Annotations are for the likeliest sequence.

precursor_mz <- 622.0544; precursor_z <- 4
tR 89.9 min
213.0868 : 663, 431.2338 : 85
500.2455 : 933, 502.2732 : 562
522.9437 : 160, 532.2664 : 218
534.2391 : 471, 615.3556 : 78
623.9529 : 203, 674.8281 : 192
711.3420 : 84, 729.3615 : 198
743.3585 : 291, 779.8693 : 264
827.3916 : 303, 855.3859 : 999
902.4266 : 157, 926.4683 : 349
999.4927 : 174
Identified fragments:
mz,ion
431.2338,y4
502.2732,y5 +A
615.3556,y6 +I
902.4266,y9 +GDD
999.4927,y10 +P
500.2455,y10++
711.3420,y14++
779.8693,y15++ +H
827.3916,b9
926.4683,b10 +V
532.2664,b11++ +H
674.8281,b14++ +IGD
743.3585,b15++ +H
623.9529,b19+++
Assignment: RGEVDAGAAVHIGDHPGDDIAGAQR picked at isotope +1 (0.90)
Calculated monoisotopic mass: 2483.1902 Da
Bonds covered: 9 of 24
Measured neutral mass: 2484.188 Da (M+1 peak)

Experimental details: This one is from Pseudomonas putida KT2440. Experimental condition: strain: PaW85 (KT2440 isogenic); material: whole cells; genotype: rluA deletion; medium: M9 glucose + casamino acids; time: mid-log phase. The digesting enzyme was trypsin. Instrument = LTQ Orbitrap XL.